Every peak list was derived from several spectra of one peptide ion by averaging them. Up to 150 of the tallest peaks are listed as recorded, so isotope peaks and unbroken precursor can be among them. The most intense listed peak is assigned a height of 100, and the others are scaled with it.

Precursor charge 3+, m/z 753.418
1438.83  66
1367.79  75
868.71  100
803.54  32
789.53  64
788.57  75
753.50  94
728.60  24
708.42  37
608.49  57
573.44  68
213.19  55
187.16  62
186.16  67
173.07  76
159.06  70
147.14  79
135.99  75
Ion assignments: 147.14 is y1, 573.44 is y5, 1367.79 is y13, 1438.83 is y14, 868.71 is y17 2+
Peptide: ALVAPAALIAHN[Deamidated]AGVEGEVIVDK
ID confidence: toss-up, 60%
Other contenders: none of these, toss-up, 40%

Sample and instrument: The biological source of the sample is Zea mays. The spectra were recorded with HCD fragmentation. The fragment scans are low resolution (about ±0.5 m/z).